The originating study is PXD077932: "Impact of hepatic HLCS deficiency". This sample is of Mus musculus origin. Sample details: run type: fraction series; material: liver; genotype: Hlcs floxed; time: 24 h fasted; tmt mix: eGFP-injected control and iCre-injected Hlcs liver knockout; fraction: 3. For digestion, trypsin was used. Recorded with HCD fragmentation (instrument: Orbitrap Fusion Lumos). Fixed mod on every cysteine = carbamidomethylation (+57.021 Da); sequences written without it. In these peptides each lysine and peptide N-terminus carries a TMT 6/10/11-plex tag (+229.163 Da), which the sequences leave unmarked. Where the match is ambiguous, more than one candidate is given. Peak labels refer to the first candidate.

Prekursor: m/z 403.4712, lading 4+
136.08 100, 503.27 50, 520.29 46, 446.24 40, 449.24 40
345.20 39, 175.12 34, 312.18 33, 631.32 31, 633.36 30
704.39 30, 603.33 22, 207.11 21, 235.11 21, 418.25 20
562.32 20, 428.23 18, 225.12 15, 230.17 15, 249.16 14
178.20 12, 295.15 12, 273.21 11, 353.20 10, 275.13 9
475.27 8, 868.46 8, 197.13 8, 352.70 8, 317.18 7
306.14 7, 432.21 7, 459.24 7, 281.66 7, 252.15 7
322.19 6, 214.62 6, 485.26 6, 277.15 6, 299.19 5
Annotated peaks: Imm-Y at 136.08, y1 at 175.12, internal YA-CO at 207.11, y3++ at 225.12, tag ion at 230.17, internal YA at 235.11, internal LY-CO at 249.16, internal HH at 275.13, internal LY at 277.15, y4++ at 281.66, y2-NH3 at 295.15, internal YAA at 306.14, y2 at 312.18, y5++ at 317.18, internal ALH at 322.19, b1 at 345.20, y6++ at 352.70, a2 at 418.25, b2-H2O at 428.23, y3-NH3 at 432.21, b2 at 446.24, y3 at 449.24, a3 at 475.27, b3-H2O at 485.26, b3 at 503.27, y4 at 562.32, a4 at 603.33, b4 at 631.32, y5 at 633.36, y6 at 704.39
Sequences that fit:
#1 DTGQLYAALHHR, probability 99%
Modifications: only the fixed ones | Formula: C68[13C]4H112N21[15N]O20 | Calculated monoisotopic mass: 1609.8528 Da | Explained intensity: 85% | Backbone bonds with an ion: 10 of 11 | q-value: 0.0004 | Source protein: Ran-binding protein 3 (Ranbp3, Q9CT10) | Observed mass: 1609.856 Da | Residues whose order the peaks leave open: L5-Y6